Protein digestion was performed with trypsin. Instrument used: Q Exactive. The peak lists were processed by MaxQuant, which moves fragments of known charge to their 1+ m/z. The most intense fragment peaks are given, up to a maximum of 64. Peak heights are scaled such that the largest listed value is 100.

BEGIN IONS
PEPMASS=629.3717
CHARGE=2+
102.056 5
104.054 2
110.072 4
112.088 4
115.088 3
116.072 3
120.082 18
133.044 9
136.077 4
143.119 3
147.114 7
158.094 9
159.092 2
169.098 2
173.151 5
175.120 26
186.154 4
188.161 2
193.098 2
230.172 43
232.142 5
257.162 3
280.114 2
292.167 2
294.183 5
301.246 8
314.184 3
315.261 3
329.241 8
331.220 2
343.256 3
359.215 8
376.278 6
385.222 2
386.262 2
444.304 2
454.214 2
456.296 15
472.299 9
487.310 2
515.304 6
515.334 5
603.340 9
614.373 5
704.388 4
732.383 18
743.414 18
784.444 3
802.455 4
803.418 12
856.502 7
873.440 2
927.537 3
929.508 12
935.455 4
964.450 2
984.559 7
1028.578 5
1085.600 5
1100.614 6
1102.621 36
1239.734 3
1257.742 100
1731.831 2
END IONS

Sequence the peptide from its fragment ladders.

Precursor neutral mass is 1256.729 Da (m/z 629.3717, charge state 2+).

Series: y; read from: C-terminus; start: water plus a proton (19.018):
y1 175.120: +156.102 = R
y ion 515.334: +340.214 = an unresolved gap
y ion 929.508: +414.174 = an unresolved gap
From the final y ion to the whole peptide (MH+): 328.23 = V with the terminal +229.16

Start at 1.007 (a proton) and follow the b series from the N-terminus:
b1 329.241: +328.234 = V with the terminal +229.16
b2 386.262: +57.021 = G
b3 515.304: +129.042 = E
b4 614.373: +99.069 = V
b5 743.414: +129.041 = E
b6 856.502: +113.088 = L/I
b7 927.537: +71.035 = A
b8 984.559: +57.022 = G
Interval from the last b ion to the full peptide (MH+ less H2O): 255.17 = possibly R + V (order not shown)

Across the two ladders, b 984.559 to the complement of y 175.120: 99.06 = V

It matches (tmt)-VGEVEIAGVR, which is 1256.729 Da by calculation. Caveat: nothing in these steps tells L from I.

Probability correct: 0.99
Fragment assignments: {"102.06": "imm(E)", "112.09": "imm(R-NH3)", "158.09": "y1-NH3", "175.12": "y1", "230.17": "whole tag", "257.16": "y2-NH3", "301.25": "a1", "314.18": "y3-NH3", "329.24": "b1", "385.22": "y4-NH3", "386.26": "b2", "487.31": "a3", "515.30": "b3", "515.33": "y5", "614.37": "b4", "743.41": "b5", "856.50": "b6", "927.54": "b7", "929.51": "y9", "984.56": "b8", "1257.74": "prec"}